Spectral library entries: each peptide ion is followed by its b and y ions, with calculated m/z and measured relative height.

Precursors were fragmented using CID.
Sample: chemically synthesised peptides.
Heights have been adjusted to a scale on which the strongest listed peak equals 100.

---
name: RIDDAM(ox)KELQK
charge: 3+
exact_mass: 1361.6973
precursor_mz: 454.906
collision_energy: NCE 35
data:
  138.089: 1  # y2++
  147.113: 7  # y1
  193.113: 1  # b3++
  194.631: 1  # y3++
  250.627: 1  # b4++
  259.153: 1  # y4++
  270.192: 2  # b2
  275.171: 2  # y2
  286.145: 1  # b5++
  323.200: 5  # y5++
  359.663: 2  # b6++
  385.219: 27  # b3
  388.255: 12  # y3
  423.711: 6  # b7++
  488.232: 12  # b8++
  489.750: 23  # y8++
  500.246: 100  # b4
  517.298: 19  # y4
  544.774: 8  # b9++
  547.263: 1  # y9++
  571.283: 27  # b5
  603.805: 2  # y10++
  608.803: 16  # b10++
  645.393: 19  # y5
  718.319: 23  # b6
  792.428: 1  # y6
  846.414: 1  # b7
  863.466: 1  # y7
  975.456: 1  # b8
  978.492: 1  # y8
  1088.541: 1  # b9
  1093.519: 1  # y9
  1216.599: 1  # b10

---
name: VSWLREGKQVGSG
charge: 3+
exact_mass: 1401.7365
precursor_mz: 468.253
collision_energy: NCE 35
data:
  163.071: 1  # y2
  187.108: 12  # b2
  220.093: 1  # y3
  288.161: 1  # y6++
  316.672: 1  # y7++
  319.161: 1  # y4
  321.690: 1  # b5++
  373.187: 1  # b3
  381.193: 2  # y8++
  386.211: 2  # b6++
  414.722: 1  # b7++
  447.220: 28  # y5
  459.244: 10  # y9++
  478.769: 1  # b8++
  486.271: 1  # b4
  515.786: 20  # y10++
  542.799: 1  # b9++
  575.315: 1  # y6
  592.333: 5  # b10++
  608.825: 100  # y11++
  620.844: 5  # b11++
  632.336: 1  # y7
  642.372: 1  # b5
  652.341: 80  # y12++
  664.359: 12  # b12++
  761.379: 2  # y8
  771.415: 1  # b6
  828.436: 1  # b7
  917.480: 1  # y9
  956.531: 1  # b8
  1084.590: 1  # b9

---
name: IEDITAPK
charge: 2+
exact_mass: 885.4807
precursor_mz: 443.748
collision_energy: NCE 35
data:
  147.113: 1  # y1
  243.134: 31  # b2
  244.166: 9  # y2
  265.171: 1  # y5++
  315.203: 4  # y3
  322.684: 1  # y6++
  358.161: 8  # b3
  387.206: 1  # y7++
  416.250: 8  # y4
  471.245: 2  # b4
  529.334: 6  # y5
  572.293: 2  # b5
  643.330: 3  # b6
  644.361: 100  # y6
  740.383: 1  # b7
  773.404: 20  # y7

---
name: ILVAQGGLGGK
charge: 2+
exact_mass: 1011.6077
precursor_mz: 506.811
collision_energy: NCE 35
data:
  147.113: 1  # y1
  204.134: 1  # y2
  227.175: 40  # b2
  261.156: 4  # y3
  308.674: 1  # y7++
  326.244: 14  # b3
  344.193: 1  # y8++
  374.240: 1  # y4
  393.727: 15  # y9++
  397.281: 9  # b4
  431.261: 3  # y5
  450.269: 4  # y10++
  488.283: 19  # y6
  525.340: 7  # b5
  582.361: 2  # b6
  616.341: 18  # y7
  639.382: 1  # b7
  687.378: 47  # y8
  752.466: 3  # b8
  786.447: 100  # y9
  809.488: 2  # b9
  866.509: 1  # b10
  899.531: 4  # y10

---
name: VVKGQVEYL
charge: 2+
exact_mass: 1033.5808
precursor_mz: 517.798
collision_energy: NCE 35
data:
  192.634: 1  # b4++
  199.144: 19  # b2
  256.663: 1  # b5++
  295.165: 73  # y2
  306.197: 1  # b6++
  327.239: 7  # b3
  370.719: 6  # b7++
  384.261: 3  # b4
  418.729: 1  # y7++
  424.208: 14  # y3
  452.250: 50  # b8++
  468.263: 2  # y8++
  512.319: 2  # b5
  523.276: 5  # y4
  611.388: 40  # b6
  651.335: 1  # y5
  708.356: 16  # y6
  740.430: 100  # b7
  836.451: 72  # y7
  903.493: 40  # b8
  935.520: 3  # y8

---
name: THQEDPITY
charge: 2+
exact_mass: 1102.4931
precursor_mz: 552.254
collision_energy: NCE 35
data:
  182.081: 26  # y1
  239.114: 2  # b2
  248.611: 1  # b4++
  283.129: 66  # y2
  306.125: 1  # b5++
  354.651: 1  # b6++
  367.172: 1  # b3
  396.213: 3  # y3
  411.193: 3  # b7++
  461.717: 91  # b8++
  493.266: 23  # y4
  496.215: 3  # b4
  501.730: 1  # y8++
  608.293: 2  # y5
  611.242: 26  # b5
  708.295: 2  # b6
  737.335: 1  # y6
  821.379: 100  # b7
  865.394: 2  # y7
  922.427: 44  # b8
  1002.453: 1  # y8

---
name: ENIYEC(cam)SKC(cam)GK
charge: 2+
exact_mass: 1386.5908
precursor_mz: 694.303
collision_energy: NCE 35
data:
  204.134: 4  # y2
  244.093: 20  # b2
  290.150: 8  # y5++
  357.177: 22  # b3
  364.165: 32  # y3
  434.686: 2  # y7++
  492.260: 16  # y4
  512.724: 2  # b8++
  516.218: 26  # y8++
  520.240: 4  # b4
  572.760: 46  # y9++
  579.292: 25  # y5
  621.250: 9  # b10++
  629.781: 28  # y10++
  649.283: 17  # b5
  739.323: 63  # y6
  809.313: 7  # b6
  868.365: 75  # y7
  896.345: 3  # b7
  1024.440: 6  # b8
  1031.428: 100  # y8
  1144.513: 13  # y9
  1184.471: 9  # b9
  1241.493: 9  # b10
  1258.555: 5  # y10

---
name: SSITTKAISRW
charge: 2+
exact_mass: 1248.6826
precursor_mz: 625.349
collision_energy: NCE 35
data:
  175.071: 1  # b2
  205.097: 4  # y1
  288.155: 5  # b3
  345.195: 1  # b7++
  361.198: 9  # y2
  380.727: 6  # y6++
  389.203: 16  # b4
  431.251: 10  # y7++
  445.253: 3  # b9++
  448.230: 44  # y3
  481.775: 53  # y8++
  490.251: 7  # b5
  523.304: 96  # b10++
  538.317: 43  # y9++
  561.314: 58  # y4
  581.833: 21  # y10++
  618.346: 2  # b6
  632.352: 100  # y5
  689.383: 24  # b7
  760.446: 69  # y6
  802.467: 19  # b8
  861.494: 60  # y7
  889.499: 3  # b9
  962.542: 44  # y8
  1045.600: 3  # b10
  1075.626: 3  # y9
  1162.658: 1  # y10

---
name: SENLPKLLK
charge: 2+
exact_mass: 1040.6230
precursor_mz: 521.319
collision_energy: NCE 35
data:
  147.113: 1  # y1
  217.082: 17  # b2
  251.192: 1  # y4++
  260.197: 5  # y2
  299.718: 1  # y5++
  331.125: 24  # b3
  335.182: 1  # b6++
  356.260: 1  # y6++
  373.281: 6  # y3
  413.281: 49  # y7++
  444.209: 14  # b4
  477.803: 4  # y8++
  501.376: 3  # y4
  541.262: 1  # b5
  598.429: 100  # y5
  669.357: 1  # b6
  711.513: 18  # y6
  782.441: 11  # b7
  825.556: 44  # y7
  895.525: 28  # b8
  954.598: 1  # y8

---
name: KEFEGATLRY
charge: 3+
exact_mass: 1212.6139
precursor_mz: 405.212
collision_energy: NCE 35
data:
  182.081: 37  # y1
  203.110: 1  # b3++
  226.137: 4  # y3++
  258.145: 11  # b2
  267.632: 12  # b4++
  276.661: 42  # y4++
  296.142: 5  # b5++
  312.179: 7  # y5++
  331.661: 100  # b6++
  338.182: 13  # y2
  340.690: 4  # y6++
  382.185: 42  # b7++
  405.211: 9  # y7++
  405.213: 9  # b3
  438.727: 9  # b8++
  451.266: 40  # y3
  516.777: 40  # b9++
  534.256: 43  # b4
  543.267: 2  # y9++
  552.314: 48  # y4
  591.277: 20  # b5
  623.351: 2  # y5
  662.314: 47  # b6
  680.373: 5  # y6
  763.362: 3  # b7
  809.415: 1  # y7